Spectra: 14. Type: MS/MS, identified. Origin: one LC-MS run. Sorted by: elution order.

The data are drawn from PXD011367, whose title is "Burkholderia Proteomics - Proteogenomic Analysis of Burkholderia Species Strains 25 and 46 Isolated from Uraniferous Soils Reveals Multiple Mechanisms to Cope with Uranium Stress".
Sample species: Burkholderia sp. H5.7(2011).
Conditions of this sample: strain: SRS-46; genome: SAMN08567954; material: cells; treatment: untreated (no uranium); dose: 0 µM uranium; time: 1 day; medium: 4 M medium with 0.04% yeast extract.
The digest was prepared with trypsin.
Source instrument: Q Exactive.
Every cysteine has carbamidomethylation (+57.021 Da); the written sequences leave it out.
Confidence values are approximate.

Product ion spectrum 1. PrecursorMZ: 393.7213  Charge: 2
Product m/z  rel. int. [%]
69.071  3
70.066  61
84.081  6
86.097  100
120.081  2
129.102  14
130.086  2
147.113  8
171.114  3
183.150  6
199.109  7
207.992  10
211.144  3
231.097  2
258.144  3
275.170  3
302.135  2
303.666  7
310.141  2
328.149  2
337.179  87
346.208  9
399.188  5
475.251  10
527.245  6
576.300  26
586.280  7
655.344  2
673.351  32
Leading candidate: IPTEAQK
Conf.: 99%
Not ruled out: -
Measured neutral mass: 785.428 Da; Residues the ladder does not order: none
Ion assignments: 70.066 [immonium P]; 84.081 [immonium K-NH3]; 86.097 [immonium L/I]; 129.102 [y1-H2O]; 130.086 [y1-NH3]; 147.113 [y1]; 171.114 [internal PT-CO]; 183.150 [a2]; 199.109 [internal PT]; 211.144 [b2]; 231.097 [internal TE]; 258.144 [y2-NH3]; 275.170 [y2]; 302.135 [internal TEA]; 310.141 [internal PTE-H2O]; 328.149 [internal PTE]; 337.179 [y6++]; 346.208 [y3]; 399.188 [internal PTEA]; 475.251 [y4]; 527.245 [internal PTEAQ]; 576.300 [y5]; 655.344 [y6-H2O]; 673.351 [y6]

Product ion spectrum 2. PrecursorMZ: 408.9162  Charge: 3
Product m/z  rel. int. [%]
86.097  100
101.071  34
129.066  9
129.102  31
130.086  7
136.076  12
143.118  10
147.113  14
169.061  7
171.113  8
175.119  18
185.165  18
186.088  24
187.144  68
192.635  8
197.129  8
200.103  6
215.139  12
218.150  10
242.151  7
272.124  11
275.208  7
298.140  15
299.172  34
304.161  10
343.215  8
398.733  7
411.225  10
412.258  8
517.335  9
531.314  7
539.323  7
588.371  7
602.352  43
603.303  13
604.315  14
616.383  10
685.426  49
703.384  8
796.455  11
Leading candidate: LGQIQPAELKK
Conf.: 99%
Not ruled out: -
Measured neutral mass: 1223.727 Da; Residues the ladder does not order: L1-G2, E8-L9
Ion assignments: 86.097 [immonium L/I]; 101.071 [immonium Q]; 129.102 [y1-H2O]; 130.086 [y1-NH3]; 143.118 [a2]; 147.113 [y1]; 171.113 [b2]; 275.208 [y2]; 298.140 [internal PAE]; 299.172 [b3]; 343.215 [y6++]; 398.733 [y7-NH3++]; 411.225 [internal PAEL]; 412.258 [b4]; 517.335 [y4]; 588.371 [y5]; 685.426 [y6]; 796.455 [y7-NH3]

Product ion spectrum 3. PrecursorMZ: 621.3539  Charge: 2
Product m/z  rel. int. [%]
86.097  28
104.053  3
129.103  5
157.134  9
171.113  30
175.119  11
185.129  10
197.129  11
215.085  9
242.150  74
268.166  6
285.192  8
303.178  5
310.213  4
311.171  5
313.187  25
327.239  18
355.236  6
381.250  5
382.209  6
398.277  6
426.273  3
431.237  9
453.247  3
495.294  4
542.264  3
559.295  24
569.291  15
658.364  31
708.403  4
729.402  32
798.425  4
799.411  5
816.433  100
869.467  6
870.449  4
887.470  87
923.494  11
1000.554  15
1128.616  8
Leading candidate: LGALASAVQQQR
Conf.: 99%
Not ruled out: -
Measured neutral mass: 1240.693 Da; Residues the ladder does not order: none
Ion assignments: 86.097 [immonium L/I]; 157.134 [internal AL-CO]; 171.113 [b2]; 175.119 [y1]; 185.129 [internal AL]; 242.150 [b3]; 303.178 [y2]; 313.187 [internal GALA]; 327.239 [a4]; 355.236 [b4]; 398.277 [a5]; 426.273 [b5]; 431.237 [y3]; 495.294 [b6-H2O]; 542.264 [y4-NH3]; 559.295 [y4]; 658.364 [y5]; 729.402 [y6]; 798.425 [y7-H2O]; 799.411 [y7-NH3]; 816.433 [y7]; 869.467 [y8-H2O]; 870.449 [y8-NH3]; 887.470 [y8]; 1000.554 [y9]; 1128.616 [y11]

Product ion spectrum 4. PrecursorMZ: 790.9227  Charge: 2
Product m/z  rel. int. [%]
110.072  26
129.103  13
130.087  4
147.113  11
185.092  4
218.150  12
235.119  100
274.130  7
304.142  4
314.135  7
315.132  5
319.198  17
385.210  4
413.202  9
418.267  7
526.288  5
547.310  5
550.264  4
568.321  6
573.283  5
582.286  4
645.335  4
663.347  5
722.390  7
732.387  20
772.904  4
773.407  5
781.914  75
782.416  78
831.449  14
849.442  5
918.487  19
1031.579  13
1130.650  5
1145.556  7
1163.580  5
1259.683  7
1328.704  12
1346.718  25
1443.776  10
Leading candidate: HPSEVLSVGQEVTAK
Conf.: 99%
Not ruled out: -
Measured neutral mass: 1579.831 Da; Residues the ladder does not order: G9-Q10
Ion assignments: 110.072 [immonium H]; 129.103 [y1-H2O]; 130.087 [y1-NH3]; 147.113 [y1]; 185.092 [internal PS]; 218.150 [y2]; 235.119 [b2]; 304.142 [b3-H2O]; 314.135 [internal PSE]; 315.132 [internal GQE]; 319.198 [y3]; 413.202 [internal PSEV]; 418.267 [y4]; 526.288 [internal PSEVL]; 547.310 [y5]; 550.264 [b5]; 573.283 [b11-H2O++]; 582.286 [b11++]; 645.335 [b6-H2O]; 663.347 [b6]; 722.390 [y14++]; 732.387 [y7]; 781.914 [precursor-H2O++]; 782.416 [precursor-NH3++]; 831.449 [y8]; 849.442 [b8]; 918.487 [y9]; 1031.579 [y10]; 1130.650 [y11]; 1145.556 [b11-H2O]; 1163.580 [b11]; 1259.683 [y12]; 1328.704 [y13-H2O]; 1346.718 [y13]; 1443.776 [y14]

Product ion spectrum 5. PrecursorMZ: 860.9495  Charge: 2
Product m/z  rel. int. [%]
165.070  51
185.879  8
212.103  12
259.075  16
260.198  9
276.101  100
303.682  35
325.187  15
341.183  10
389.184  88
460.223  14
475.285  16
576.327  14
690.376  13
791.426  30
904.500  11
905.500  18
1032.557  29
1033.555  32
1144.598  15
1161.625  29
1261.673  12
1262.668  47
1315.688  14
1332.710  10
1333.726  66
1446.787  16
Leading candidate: M(ox)QLATQQLTNTSQLK
Conf.: 99%
Not ruled out: -
Measured neutral mass: 1719.884 Da; Residues the ladder does not order: M1-Q2, T5-Q6, S12-Q13, L14-K15
Ion assignments: 212.103 [b2-CH4SO]; 259.075 [b2-NH3]; 260.198 [y2]; 276.101 [b2]; 325.187 [b3-CH4SO]; 389.184 [b3]; 460.223 [b4]; 475.285 [y4]; 576.327 [y5]; 690.376 [y6]; 791.426 [y7]; 904.500 [y8]; 1032.557 [y9]; 1033.555 [y9 isotope]; 1261.673 [y11]; 1315.688 [y12-NH3]; 1332.710 [y12]

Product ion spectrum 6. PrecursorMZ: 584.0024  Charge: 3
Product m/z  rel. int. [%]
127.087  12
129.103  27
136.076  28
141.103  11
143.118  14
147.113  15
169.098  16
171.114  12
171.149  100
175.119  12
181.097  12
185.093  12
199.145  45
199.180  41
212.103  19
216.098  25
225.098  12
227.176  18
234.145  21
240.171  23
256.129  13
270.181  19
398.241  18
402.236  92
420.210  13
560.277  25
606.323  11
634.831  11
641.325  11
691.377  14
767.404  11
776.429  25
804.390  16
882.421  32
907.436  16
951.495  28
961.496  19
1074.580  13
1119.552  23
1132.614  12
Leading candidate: VVAVIGHLNSGTSIPASK
Conf.: 99%
Not ruled out: -
Measured neutral mass: 1748.985 Da; Residues the ladder does not order: N9-I14, P15-A16
Ion assignments: 129.103 [y1-H2O]; 141.103 [internal PA-CO]; 143.118 [internal VA-CO]; 147.113 [y1]; 169.098 [internal PA]; 171.114 [internal VA]; 171.149 [a2]; 199.145 [b2]; 234.145 [y2]; 256.129 [internal PAS]; 270.181 [b3]; 402.236 [y4]; 606.323 [y12++]; 634.831 [y13++]; 691.377 [y14++]; 776.429 [y16++]; 961.496 [y10]; 1074.580 [y11]

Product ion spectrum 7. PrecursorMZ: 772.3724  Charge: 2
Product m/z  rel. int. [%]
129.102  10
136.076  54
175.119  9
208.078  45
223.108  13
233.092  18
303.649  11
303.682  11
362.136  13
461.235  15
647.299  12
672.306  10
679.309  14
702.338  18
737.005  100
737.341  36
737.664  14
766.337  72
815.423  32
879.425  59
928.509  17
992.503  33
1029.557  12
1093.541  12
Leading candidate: YSEATLLSAM(ox)EGAGK
Conf.: 90%
Not ruled out: -
Measured neutral mass: 1542.730 Da; Residues the ladder does not order: Y1-A4, A9-M10, E11-K15
Ion assignments: 129.102 [y1-H2O]; 136.076 [immonium Y]; 223.108 [a2]; 233.092 [b2-H2O]; 362.136 [b3-H2O]; 461.235 [y5]; 647.299 [b6-H2O]; 679.309 [y7]; 702.338 [y8-CH4SO]; 766.337 [y8]; 815.423 [y9-CH4SO]; 879.425 [y9]; 928.509 [y10-CH4SO]; 992.503 [y10]; 1029.557 [y11-CH4SO]; 1093.541 [y11]

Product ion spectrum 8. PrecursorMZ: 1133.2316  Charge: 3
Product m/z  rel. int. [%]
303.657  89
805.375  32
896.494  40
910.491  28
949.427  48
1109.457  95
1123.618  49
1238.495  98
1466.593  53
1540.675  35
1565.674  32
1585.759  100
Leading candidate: NIPVTSQNRIPLVQNGTVDIECGSTTNNAER
Conf.: 90%
Not ruled out: -
Measured neutral mass: 3396.673 Da; Residues the ladder does not order: N1-I2, P3-I10, P11-T17, D19-I20, G23-S24, T25-R31
Ion assignments: 805.375 [y7]; 949.427 [y9]; 1109.457 [y10]; 1123.618 [b10]; 1238.495 [y11]; 1466.593 [y13]; 1565.674 [y14]; 1585.759 [y29++]

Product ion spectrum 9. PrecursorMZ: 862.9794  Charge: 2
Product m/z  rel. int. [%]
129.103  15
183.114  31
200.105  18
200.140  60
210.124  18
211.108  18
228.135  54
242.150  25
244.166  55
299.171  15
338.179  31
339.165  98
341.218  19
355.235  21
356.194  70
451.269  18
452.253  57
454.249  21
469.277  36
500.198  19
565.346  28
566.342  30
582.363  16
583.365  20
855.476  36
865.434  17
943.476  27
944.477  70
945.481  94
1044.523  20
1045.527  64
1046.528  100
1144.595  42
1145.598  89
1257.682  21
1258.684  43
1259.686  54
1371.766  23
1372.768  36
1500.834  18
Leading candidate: QVQLLVTPSDEASLPK
Conf.: 90%
Not ruled out: -
Measured neutral mass: 1723.944 Da; Residues the ladder does not order: Q1-V2, P8-L14, P15-K16
Ion assignments: 129.103 [y1-H2O]; 200.140 [a2]; 210.124 [b2-H2O]; 211.108 [b2-NH3]; 228.135 [b2]; 244.166 [y2]; 338.179 [b3-H2O]; 339.165 [b3-NH3]; 341.218 [internal VQL]; 355.235 [internal QLL]; 356.194 [b3]; 451.269 [b4-H2O]; 452.253 [b4-NH3]; 469.277 [b4]; 500.198 [internal PSDEA]; 582.363 [b5]; 943.476 [y9]; 1044.523 [y10]

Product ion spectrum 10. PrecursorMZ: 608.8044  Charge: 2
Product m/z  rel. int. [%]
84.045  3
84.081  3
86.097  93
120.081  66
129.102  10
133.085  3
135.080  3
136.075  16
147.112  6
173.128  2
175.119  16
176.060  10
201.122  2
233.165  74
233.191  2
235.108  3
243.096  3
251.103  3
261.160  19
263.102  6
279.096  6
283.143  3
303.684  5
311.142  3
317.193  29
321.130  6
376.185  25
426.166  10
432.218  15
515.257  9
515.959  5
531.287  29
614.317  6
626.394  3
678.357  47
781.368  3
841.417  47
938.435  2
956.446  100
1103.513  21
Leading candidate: LFDYFVDAAR
Conf.: 99%
Not ruled out: -
Measured neutral mass: 1215.594 Da; Residues the ladder does not order: none
Ion assignments: 86.097 [immonium L/I]; 120.081 [immonium F]; 136.075 [immonium Y]; 175.119 [y1]; 233.165 [a2]; 235.108 [internal FD-CO]; 251.103 [internal DY-CO]; 261.160 [b2]; 263.102 [internal FD]; 279.096 [internal DY]; 317.193 [y3]; 376.185 [b3]; 426.166 [internal FDY]; 432.218 [y4]; 531.287 [y5]; 678.357 [y6]; 841.417 [y7]; 938.435 [y8-H2O]; 956.446 [y8]; 1103.513 [y9]

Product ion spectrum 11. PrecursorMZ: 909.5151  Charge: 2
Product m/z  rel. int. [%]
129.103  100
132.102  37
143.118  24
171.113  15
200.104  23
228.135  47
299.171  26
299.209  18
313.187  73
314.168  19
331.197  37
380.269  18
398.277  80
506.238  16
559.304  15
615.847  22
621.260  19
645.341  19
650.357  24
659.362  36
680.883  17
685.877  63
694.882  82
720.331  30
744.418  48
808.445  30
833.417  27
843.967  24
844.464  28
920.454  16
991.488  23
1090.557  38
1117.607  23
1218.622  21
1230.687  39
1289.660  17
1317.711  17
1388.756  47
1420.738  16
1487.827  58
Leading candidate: GIKVPGHVDDVLSAVQAL
Conf.: 99%
Not ruled out: -
Measured neutral mass: 1817.016 Da; Residues the ladder does not order: G1-I2, P5-V11
Ion assignments: 132.102 [y1]; 143.118 [a2]; 171.113 [b2]; 200.104 [internal QA]; 228.135 [internal VQ]; 299.171 [internal AVQ]; 299.209 [b3]; 313.187 [y3-H2O]; 314.168 [y3-NH3]; 331.197 [y3]; 380.269 [b4-H2O]; 398.277 [b4]; 506.238 [internal PGHVD]; 559.304 [b11++]; 615.847 [b12++]; 621.260 [internal PGHVDD]; 650.357 [b13-H2O++]; 659.362 [b13++]; 685.877 [b14-H2O++]; 694.882 [b14++]; 744.418 [b15++]; 808.445 [b16++]; 843.967 [b17++]; 844.464 [b17++ isotope]; 1117.607 [b11]; 1230.687 [b12]; 1317.711 [b13]; 1388.756 [b14]; 1420.738 [y14]; 1487.827 [b15]

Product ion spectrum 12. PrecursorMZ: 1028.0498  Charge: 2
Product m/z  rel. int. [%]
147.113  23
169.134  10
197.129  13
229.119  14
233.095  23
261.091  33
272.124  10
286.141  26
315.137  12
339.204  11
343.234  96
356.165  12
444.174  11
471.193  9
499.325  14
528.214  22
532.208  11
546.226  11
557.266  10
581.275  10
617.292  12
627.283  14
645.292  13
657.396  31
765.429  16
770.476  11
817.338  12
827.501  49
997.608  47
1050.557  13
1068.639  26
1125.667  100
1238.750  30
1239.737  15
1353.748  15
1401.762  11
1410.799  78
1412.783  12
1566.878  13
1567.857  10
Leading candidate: EMLDGVGDIGAGIGLGTGVPVK
Conf.: 99%
Not ruled out: -
Measured neutral mass: 2054.085 Da; Residues the ladder does not order: E1-M2, L3-D4, G7-D8, G12-I13, G16-T17, G18-V19, P20-V21
Ion assignments: 147.113 [y1]; 169.134 [internal VP-CO]; 197.129 [internal VP]; 229.119 [internal LD]; 233.095 [a2]; 261.091 [b2]; 272.124 [internal DGV]; 286.141 [internal LDG]; 343.234 [y3]; 356.165 [b3-H2O]; 471.193 [b4-H2O]; 499.325 [y5]; 528.214 [b5-H2O]; 546.226 [b5]; 627.283 [b6-H2O]; 645.292 [b6]; 657.396 [y7]; 770.476 [y8]; 817.338 [b8]; 827.501 [y9]; 997.608 [y11]; 1068.639 [y12]; 1125.667 [y13]; 1238.750 [y14]; 1410.799 [y16]; 1566.878 [y18]

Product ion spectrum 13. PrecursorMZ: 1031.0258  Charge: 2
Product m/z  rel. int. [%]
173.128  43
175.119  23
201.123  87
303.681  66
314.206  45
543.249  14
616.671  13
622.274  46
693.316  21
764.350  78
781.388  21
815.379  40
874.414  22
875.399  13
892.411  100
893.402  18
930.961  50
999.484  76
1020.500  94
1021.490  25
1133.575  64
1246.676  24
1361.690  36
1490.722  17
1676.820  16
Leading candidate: TVLADAEDLLKQAASSTGDR
Conf.: 99%
Not ruled out: -
Measured neutral mass: 2060.037 Da; Residues the ladder does not order: T1-V2, S15-D19
Ion assignments: 173.128 [a2]; 175.119 [y1]; 201.123 [b2]; 314.206 [b3]; 622.274 [y6]; 693.316 [y7]; 764.350 [y8]; 781.388 [y15++]; 815.379 [b8]; 874.414 [y17++]; 875.399 [y9-NH3]; 892.411 [y9]; 930.961 [y18++]; 1020.500 [y10]; 1133.575 [y11]; 1246.676 [y12]; 1361.690 [y13]; 1490.722 [y14]; 1676.820 [y16]

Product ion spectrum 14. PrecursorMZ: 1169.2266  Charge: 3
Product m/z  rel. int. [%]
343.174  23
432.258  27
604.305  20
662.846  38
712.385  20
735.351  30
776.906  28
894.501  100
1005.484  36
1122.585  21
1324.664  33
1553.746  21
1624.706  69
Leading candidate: RADPVLLEPMMAVEVETPEDFMGNVMGDLSGR
Conf.: 90%
Not ruled out: -
Measured neutral mass: 3504.658 Da; Residues the ladder does not order: R1-D3, P4-E8, P9-M10, M11-A12, V15-T17, P18-M22, G23-V25, G27-D28, L29-R32
Ion assignments: 343.174 [b3]; 432.258 [y4]; 604.305 [y6]; 662.846 [b12++]; 712.385 [b13++]; 735.351 [y7]; 776.906 [b14++]; 894.501 [b8]; 1005.484 [y10]; 1122.585 [b10]; 1324.664 [b12]; 1624.706 [y15]